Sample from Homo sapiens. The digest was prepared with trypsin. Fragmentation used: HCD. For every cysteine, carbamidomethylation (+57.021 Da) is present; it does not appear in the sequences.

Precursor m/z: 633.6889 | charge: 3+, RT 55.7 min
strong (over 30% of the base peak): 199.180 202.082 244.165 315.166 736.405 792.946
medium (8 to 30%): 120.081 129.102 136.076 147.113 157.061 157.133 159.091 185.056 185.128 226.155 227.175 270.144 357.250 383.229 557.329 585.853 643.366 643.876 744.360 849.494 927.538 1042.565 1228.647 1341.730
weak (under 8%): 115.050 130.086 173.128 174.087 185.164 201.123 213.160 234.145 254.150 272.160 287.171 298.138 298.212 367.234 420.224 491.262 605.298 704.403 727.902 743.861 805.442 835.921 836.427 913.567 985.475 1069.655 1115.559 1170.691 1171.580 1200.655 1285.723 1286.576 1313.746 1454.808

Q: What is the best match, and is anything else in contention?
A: SNLLWDTGVFRGPVLPK
Chance of being right: 99%
Other possibilities: none in contention

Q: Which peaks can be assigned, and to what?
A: b2 at 202.082; y2 at 244.165; y13^2 at 736.405; b3 at 315.166; int. LL-CO at 199.180; y14^2 at 792.946; y11^2 at 585.853; int. LL at 227.175; y12^2 at 643.366; y1-H2O at 129.102; y2-H2O at 226.155; y1 at 147.113; y15^2 at 849.494; immonium W at 159.091; immonium F at 120.081; b2-NH3 at 185.056; y3 at 357.250; y12 at 1285.723; a3 at 287.171; b10-H2O at 1115.559; y1-NH3 at 130.086; y8 at 913.567; int. GPV at 254.150; int. VL-CO at 185.164; a2 at 174.087; b3-NH3 at 298.138; y10 at 1069.655; int. VL at 213.160; y11 at 1170.691; int. GPVL at 367.234

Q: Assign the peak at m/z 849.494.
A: The ion y15^2 accounts for m/z 849.494: the last 15 residues (LLWDTGVFRGPVLPK), charge 2+.

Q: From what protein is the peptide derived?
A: DNA dC->dU-editing enzyme APOBEC-3D (APOBEC3D, Q96AK3), residues 46 to 62.